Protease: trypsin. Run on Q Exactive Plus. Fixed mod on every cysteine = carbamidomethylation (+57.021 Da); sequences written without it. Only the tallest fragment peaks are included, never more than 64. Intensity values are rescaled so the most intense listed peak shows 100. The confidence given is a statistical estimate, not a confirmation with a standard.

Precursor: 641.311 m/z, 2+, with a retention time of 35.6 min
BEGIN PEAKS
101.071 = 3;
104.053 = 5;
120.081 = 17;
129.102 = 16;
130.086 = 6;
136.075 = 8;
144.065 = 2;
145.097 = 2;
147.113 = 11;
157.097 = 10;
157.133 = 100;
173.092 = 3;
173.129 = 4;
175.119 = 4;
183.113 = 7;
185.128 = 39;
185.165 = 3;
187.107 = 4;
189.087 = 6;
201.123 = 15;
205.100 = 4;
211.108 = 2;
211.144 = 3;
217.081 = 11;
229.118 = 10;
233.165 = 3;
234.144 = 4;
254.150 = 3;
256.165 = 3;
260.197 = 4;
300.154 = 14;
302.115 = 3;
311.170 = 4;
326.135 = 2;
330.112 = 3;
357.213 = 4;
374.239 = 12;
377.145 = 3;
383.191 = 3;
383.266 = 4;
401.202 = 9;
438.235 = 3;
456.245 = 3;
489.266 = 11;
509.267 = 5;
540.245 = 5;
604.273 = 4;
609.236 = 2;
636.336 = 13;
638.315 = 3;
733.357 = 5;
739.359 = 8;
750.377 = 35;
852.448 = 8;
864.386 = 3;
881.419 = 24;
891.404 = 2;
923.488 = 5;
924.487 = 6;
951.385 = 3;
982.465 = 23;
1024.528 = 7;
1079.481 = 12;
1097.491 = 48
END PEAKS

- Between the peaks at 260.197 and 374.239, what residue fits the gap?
  Delta = 114.042; match: asparagine (N) (residue mass 114.043).

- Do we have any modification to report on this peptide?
  Negative.

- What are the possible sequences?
  ALDTMNFDNLK
Posterior probability: 0.99

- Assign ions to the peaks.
  immonium M 104.053
immonium F 120.081
y1-18 129.102
y1-17 130.086
y1 147.113
a2 157.133
b2 185.128
int(DT-28) 189.087
int(LD-28) 201.123
int(DT) 217.081
int(LD) 229.118
y2 260.197
b3 300.154
y3-17 357.213
y3 374.239
int(NFD) 377.145
b4-18 383.191
b4 401.202
y4 489.266
y9-18^2 540.245
y5 636.336
y6-17 733.357
y6 750.377
y7-17 864.386
y7 881.419
y8 982.465
y9-18 1079.481
y9 1097.491